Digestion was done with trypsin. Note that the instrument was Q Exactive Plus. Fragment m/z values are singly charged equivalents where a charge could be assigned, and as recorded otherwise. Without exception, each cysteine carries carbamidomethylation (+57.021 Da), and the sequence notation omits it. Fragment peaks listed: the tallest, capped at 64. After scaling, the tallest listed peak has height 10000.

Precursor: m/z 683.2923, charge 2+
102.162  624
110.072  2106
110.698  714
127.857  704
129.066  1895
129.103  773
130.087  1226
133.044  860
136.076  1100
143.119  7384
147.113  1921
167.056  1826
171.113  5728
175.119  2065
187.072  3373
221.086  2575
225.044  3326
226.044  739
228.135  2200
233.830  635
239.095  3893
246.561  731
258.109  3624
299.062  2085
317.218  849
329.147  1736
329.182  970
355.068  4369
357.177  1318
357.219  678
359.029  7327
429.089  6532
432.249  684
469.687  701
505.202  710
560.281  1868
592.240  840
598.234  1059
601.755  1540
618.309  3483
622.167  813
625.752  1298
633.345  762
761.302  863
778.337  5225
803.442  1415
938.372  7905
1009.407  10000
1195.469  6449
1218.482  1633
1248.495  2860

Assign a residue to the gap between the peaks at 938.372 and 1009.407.
With a residue mass of 71.037, alanine (A) matches the gap of 71.035.

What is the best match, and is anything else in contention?
VAGEACCGEDAVK
Match confidence: near certain, 99%

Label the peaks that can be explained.
int(AG): 129.066
y1-H2O: 129.103
y1-NH3: 130.087
C(cam) immonium: 133.044
a2: 143.119
y1: 147.113
b2: 171.113
int(GE): 187.072
b3: 228.135
int(AGE): 258.109
y3: 317.218
int(AGEA): 329.147
a4: 329.182
b4: 357.177
y4: 432.249
y8^2: 469.687
y9^2: 505.202
y11^2: 598.234
y6: 618.309
y7-NH3: 761.302
y7: 778.337
y8: 938.372
y9: 1009.407
y11: 1195.469
y12-H2O: 1248.495

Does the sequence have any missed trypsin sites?
None.

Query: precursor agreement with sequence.
The theoretical value, m/z 683.2923, yields a relative error of 0.0 ppm.

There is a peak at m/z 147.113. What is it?
m/z 147.113 = y1; the last residue (K), charge 1+.